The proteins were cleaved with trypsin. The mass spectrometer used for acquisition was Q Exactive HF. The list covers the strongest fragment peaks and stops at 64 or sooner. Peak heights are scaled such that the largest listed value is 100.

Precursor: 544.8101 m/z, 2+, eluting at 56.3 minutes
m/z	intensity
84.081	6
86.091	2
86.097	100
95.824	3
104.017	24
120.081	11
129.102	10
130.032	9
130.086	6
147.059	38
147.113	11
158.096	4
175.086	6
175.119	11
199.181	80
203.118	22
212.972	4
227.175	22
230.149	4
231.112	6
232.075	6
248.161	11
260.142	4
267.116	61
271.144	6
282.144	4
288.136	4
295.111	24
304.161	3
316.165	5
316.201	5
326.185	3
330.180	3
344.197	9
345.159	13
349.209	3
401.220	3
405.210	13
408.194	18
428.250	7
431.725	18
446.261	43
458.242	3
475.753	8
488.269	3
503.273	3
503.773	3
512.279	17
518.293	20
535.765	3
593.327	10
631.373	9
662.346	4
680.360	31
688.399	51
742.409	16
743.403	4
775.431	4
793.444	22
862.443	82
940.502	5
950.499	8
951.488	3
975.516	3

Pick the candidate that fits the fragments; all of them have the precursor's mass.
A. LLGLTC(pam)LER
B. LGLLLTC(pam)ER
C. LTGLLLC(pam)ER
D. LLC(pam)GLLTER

D - LLC(pam)GLLTER.

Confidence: 99%
Peak labels: 175.119 y1, 304.161 y2, 405.210 y3, 518.293 y4, 631.373 y5, 688.399 y6, 862.443 y7, 431.725 y7^2, 975.516 y8, 488.269 y8^2, 227.175 b2, 401.220 b3, 458.242 b4, 199.181 a2, 232.075 int. C(pam)G, 260.142 int. LC(pam)-CO, 288.136 int. LC(pam), 345.159 int. LC(pam)G, 86.097 imm L/I
Further peaks fit a co-eluting peptide: M(ox)FLSFPTTK, charge 2, m/z 544.28; its peaks: 147.113 y1, 248.161 y2, 295.111 b2, 349.209 y3, 408.194 b3, 446.261 y4, 593.327 y5, 680.360 y6, 793.444 y7